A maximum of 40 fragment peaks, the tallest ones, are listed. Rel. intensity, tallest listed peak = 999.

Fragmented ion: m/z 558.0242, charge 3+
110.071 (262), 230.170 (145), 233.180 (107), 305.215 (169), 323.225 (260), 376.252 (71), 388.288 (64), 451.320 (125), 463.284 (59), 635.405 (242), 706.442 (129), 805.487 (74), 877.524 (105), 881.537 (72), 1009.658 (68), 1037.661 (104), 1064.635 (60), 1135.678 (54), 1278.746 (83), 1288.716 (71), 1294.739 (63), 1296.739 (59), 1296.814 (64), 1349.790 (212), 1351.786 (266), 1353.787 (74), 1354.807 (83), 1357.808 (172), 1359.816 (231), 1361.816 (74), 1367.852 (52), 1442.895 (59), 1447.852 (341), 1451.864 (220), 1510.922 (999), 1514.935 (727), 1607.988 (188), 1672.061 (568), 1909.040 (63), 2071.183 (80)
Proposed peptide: [+304.2071]-AASK[+304.2071]APSK[+304.2071] 90%
Formula: C56[13C]21H133N13[15N]6O20
Annotated peaks:
- 305.22: cleaved tag
- 376.25: b1
- 451.32: y1
- 635.41: y3
- 706.44: y4
- 1037.66: b5
- 1296.81: y7
- 1672.06: precursor

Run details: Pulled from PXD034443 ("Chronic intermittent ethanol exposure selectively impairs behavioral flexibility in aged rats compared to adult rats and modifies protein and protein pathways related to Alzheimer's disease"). The sample material stems from Rattus norvegicus. Conditions of this sample: material: hippocampus; time: aged (70 weeks old at start); tmt mix: ethanol gavage and water gavage rats; fraction: 16. Peptides were generated by digestion with trypsin. The mass spectrometer was Q Exactive HF.